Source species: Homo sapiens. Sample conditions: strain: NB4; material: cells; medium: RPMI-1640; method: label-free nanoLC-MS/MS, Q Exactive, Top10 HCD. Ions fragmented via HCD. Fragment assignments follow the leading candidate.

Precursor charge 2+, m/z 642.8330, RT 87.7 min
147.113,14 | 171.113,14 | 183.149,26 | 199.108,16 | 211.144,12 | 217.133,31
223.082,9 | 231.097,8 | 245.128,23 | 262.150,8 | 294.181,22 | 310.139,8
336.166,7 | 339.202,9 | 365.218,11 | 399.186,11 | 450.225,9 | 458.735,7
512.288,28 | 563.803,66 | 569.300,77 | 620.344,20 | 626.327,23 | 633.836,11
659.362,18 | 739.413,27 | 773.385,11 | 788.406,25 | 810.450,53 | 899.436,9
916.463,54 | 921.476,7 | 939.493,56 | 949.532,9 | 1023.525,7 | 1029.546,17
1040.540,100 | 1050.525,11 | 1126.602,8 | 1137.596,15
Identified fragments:
- y1 +K, 147.113
- y2 +F, 294.181
- y3 +A, 365.218
- y4 +F, 512.288
- y5 +N, 626.327
- y6 +L, 739.413
- y7 +A, 810.450
- y8 +Q(+0.98), 939.493
- y9 +T, 1040.540
- y10 +P, 1137.596
- y10 2+, 569.300
- b2 +FP, 245.128
- b7, 773.385
- a2, 217.133
- internal PT-CO, 171.113
- internal PT, 199.108
- internal TQ(+0.98), 231.097
- internal PTQ(+0.98)A, 399.186
Candidate sequences:
1. FPTQ(+0.98)ALNFAFK (99%)
Elemental formula: C63H89N13O16; Precursor error: -2.8 ppm; Share of listed intensity explained: 60%; Cleavages seen: 10 of 10; Neutral mass: 1283.651 Da